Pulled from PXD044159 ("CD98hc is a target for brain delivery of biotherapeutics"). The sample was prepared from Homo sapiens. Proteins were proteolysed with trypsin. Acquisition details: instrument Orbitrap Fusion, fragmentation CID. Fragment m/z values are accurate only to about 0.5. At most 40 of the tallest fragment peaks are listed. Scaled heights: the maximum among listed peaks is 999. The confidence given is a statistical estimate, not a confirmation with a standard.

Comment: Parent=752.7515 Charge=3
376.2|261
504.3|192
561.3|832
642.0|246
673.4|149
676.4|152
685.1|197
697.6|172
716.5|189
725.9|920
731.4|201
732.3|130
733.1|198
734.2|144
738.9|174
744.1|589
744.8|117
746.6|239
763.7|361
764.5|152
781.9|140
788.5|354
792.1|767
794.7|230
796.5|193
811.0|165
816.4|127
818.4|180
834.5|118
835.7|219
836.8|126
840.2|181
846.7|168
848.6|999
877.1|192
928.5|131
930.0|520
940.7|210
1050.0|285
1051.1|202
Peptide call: [TMT6plex]-IWLEYGQYSVGGIGQK[TMT6plex]
Est. probability: 90%
Other possibilities: n/a
Mods: a TMT 6/10/11-plex tag on the N-terminus and a TMT 6/10/11-plex tag on K16 | Explained intensity: 49% | Cleavages seen: 7 of 15 | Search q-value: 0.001 | Organism: Homo sapiens | Termini: one end was not made by the enzyme | Order taken from the database: I1-Y8, S9-V10
Explained peaks: 376.2 [y1] | 504.3 [y2] | 561.3 [y3] | 642.0 [b8++] | 676.4 [b9-H2O++] | 725.9 [b10-H2O++] | 731.4 [y5] | 763.7 [b11++] | 788.5 [y6] | 792.1 [b12++] | 848.6 [b13++] | 877.1 [b14++]